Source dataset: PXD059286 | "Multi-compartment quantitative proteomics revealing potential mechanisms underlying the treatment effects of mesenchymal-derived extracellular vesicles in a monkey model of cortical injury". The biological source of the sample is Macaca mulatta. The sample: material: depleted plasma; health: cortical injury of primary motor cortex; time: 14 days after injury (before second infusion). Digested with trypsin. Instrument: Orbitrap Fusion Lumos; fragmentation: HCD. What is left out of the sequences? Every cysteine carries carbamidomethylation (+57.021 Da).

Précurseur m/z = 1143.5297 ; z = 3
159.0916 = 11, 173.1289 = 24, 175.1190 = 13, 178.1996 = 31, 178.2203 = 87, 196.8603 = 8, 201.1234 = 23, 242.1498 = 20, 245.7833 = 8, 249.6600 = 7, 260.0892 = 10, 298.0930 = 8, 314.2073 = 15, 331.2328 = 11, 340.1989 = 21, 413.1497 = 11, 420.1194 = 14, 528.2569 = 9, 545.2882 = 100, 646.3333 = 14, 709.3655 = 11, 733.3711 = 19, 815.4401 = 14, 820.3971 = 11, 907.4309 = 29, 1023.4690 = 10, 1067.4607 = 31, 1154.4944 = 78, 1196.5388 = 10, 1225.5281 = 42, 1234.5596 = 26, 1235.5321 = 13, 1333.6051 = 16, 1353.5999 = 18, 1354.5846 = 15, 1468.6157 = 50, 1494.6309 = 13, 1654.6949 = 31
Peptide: SLLQPNKFGGTICSGDVWDQASCSSSTPCIR
ID confidence: 0.90
Modifications: only the fixed ones
Molecular formula: C143H226N42O50S3
Share of listed intensity explained: 66%
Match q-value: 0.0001
Residues whose order the peaks leave open: S1-L2, Q4-V17, P28-I30
Matched peaks:
159.0916 = 11 (Imm-W), 173.1289 = 24 (a2), 175.1190 = 13 (y1), 178.1996 = 31 (unassigned), 178.2203 = 87 (unassigned), 196.8603 = 8 (unassigned), 201.1234 = 23 (b2), 242.1498 = 20 (internal LQ), 245.7833 = 8 (unassigned), 249.6600 = 7 (unassigned), 260.0892 = 10 (internal SGD), 298.0930 = 8 (unassigned), 314.2073 = 15 (b3), 331.2328 = 11 (unassigned), 340.1989 = 21 (internal PNK), 413.1497 = 11 (unassigned), 420.1194 = 14 (internal CSGD), 528.2569 = 9 (y4-17), 545.2882 = 100 (y4), 646.3333 = 14 (y5), 709.3655 = 11 (unassigned), 733.3711 = 19 (y6), 815.4401 = 14 (unassigned), 820.3971 = 11 (y7), 907.4309 = 29 (y8), 1023.4690 = 10 (unassigned), 1067.4607 = 31 (y9), 1154.4944 = 78 (y10), 1196.5388 = 10 (unassigned), 1225.5281 = 42 (y11), 1234.5596 = 26 (unassigned), 1235.5321 = 13 (unassigned), 1333.6051 = 16 (unassigned), 1353.5999 = 18 (y12), 1354.5846 = 15 (unassigned), 1468.6157 = 50 (y13), 1494.6309 = 13 (unassigned), 1654.6949 = 31 (y14)